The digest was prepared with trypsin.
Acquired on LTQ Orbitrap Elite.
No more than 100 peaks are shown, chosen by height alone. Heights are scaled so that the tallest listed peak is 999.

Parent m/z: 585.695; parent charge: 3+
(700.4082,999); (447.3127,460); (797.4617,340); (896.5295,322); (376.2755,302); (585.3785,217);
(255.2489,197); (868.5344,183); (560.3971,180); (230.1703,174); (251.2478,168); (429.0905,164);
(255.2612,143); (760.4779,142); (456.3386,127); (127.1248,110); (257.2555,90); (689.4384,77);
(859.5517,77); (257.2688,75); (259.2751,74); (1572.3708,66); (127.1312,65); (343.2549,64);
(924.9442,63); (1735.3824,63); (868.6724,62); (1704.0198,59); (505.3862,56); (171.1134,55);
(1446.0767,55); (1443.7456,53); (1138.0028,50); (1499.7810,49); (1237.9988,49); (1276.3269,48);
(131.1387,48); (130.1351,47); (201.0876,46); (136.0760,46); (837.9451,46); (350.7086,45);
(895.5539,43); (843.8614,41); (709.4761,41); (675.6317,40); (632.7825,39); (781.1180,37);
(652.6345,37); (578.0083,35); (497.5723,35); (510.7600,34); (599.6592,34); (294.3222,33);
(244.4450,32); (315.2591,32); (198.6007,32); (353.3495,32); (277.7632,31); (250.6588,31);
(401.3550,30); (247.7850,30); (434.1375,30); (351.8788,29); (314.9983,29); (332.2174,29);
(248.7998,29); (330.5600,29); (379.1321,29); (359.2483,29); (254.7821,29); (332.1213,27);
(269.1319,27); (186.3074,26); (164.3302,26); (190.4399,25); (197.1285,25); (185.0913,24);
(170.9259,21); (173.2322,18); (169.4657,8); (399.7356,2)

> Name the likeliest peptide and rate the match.
[+229.1629]-LLEDPVVAEIAK[+229.1629]
Assignment confidence: confident, 99%

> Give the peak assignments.
reporter 127.1248, reporter 127.1312, reporter 130.1351, reporter 131.1387, int VA 171.1134, int PV 197.1285, int AE 201.0876, intact tag 230.1703, a1 315.2591, b1 343.2549, y1-NH3 359.2483, y1 376.2755, y2 447.3127, b2 456.3386, y3 560.3971, y4 689.4384, b4 700.4082, y5 760.4779, b5 797.4617, y6 859.5517, a6 868.5344, b6 896.5295

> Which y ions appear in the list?
y1, y2, y3, y4, y5 and y6.

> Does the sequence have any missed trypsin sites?
There are none.

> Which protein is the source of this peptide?
alcohol dehydrogenase (NADP(+)) (A0A3Q2DG47), residues 236 to 247; the same sequence is also encoded elsewhere (other genes: 1).